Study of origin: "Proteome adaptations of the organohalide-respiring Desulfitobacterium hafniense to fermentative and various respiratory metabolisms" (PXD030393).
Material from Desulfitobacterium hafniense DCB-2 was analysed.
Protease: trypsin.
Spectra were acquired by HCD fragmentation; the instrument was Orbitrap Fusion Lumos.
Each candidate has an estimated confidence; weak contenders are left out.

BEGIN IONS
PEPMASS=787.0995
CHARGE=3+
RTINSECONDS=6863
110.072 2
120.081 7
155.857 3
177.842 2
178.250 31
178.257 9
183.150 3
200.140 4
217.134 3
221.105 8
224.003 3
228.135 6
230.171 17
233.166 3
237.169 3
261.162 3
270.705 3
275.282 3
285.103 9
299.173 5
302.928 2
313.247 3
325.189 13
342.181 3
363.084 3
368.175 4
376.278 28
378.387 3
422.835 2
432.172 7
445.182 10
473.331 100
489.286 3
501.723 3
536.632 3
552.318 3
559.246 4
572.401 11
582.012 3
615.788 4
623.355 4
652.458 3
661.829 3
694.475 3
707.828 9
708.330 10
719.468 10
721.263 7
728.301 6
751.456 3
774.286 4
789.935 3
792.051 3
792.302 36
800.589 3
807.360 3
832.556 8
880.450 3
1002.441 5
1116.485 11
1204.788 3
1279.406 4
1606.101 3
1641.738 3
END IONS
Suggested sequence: M[Oxidation]HFSSDAPINLNALLFVPK[TMT6plex], 0.90 or MH[Oxidation]FSSDAPINLNALLFVPK[TMT6plex], 0.10
These differ only in where the modification sits.
Modifications: oxidation on M1 and a TMT 6/10/11-plex tag on K19
Molecular formula: C106[13C]4H172N25[15N]O29S
Cleavages seen: 13 of 18
Protein: Chaperone protein HtpG (htpG, Q24VT7)
Ion assignments for the leading candidate: y1 376.28 | y2 473.33 | y2++ 237.17 | y3 572.40 | y4 719.47 | y5 832.56 | b2 285.10 | b3 432.17 | b6 721.26 | b7 792.30 | b8++ 445.18 | b9 1002.44 | b9++ 501.72 | b10 1116.49 | b13++ 707.83 | b2-CH4SO 221.11 | b3-CH4SO 368.18 | b7-CH4SO 728.30 | b7-H2O 774.29 | internal IN-CO 200.14 | internal IN 228.14 | internal LF-CO 233.17 | internal LF 261.16 | internal LNA 299.17 | internal PIN 325.19 | internal NLN 342.18 | internal PINLN 552.32 | internal PINLNA 623.36 | Imm-H 110.07 | Imm-F 120.08 | tag ion 230.17 | b13++ isotope 708.33